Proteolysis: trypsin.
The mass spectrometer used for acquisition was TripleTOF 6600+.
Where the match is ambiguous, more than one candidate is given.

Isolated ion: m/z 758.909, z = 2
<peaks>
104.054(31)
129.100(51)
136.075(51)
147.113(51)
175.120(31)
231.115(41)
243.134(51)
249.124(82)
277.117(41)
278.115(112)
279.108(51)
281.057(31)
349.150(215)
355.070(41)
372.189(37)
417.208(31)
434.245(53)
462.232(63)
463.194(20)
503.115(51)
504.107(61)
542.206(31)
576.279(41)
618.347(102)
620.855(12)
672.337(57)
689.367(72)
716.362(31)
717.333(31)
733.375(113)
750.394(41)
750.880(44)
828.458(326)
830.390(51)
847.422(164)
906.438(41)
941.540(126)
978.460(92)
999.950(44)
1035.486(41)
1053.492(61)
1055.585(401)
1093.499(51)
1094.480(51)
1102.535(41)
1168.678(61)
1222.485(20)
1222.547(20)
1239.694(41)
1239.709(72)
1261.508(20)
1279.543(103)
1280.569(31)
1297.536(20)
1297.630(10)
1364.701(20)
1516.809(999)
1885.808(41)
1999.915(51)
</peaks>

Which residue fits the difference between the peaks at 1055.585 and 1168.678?
The spacing of 113.093 matches leucine or isoleucine (L/I), whose residue mass is 113.084.

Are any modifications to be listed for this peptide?
No, none.

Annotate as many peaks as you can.
Imm-Y at 136.075 | y1 at 175.120 | b2 at 278.115 | b3 at 349.150 | a4 at 434.245 | b4 at 462.232 | b5 at 576.279 | b6-NH3 at 672.337 | b6 at 689.367 | precursor-NH3²⁺ at 750.394 | y7 at 828.458 | y8 at 941.540 | y9 at 1055.585 | y10 at 1168.678 | y11 at 1239.709 | precursor at 1516.809

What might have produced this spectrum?
1. YNAINLPEVAEKR 99%

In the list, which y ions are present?
y1, y7, y8, y9, y10 and y11.

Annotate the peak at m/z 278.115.
m/z 278.115 is due to b2, that is, the first 2 residues (YN), charge 1+.

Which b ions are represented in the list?
b2, b3, b4, b5 and b6.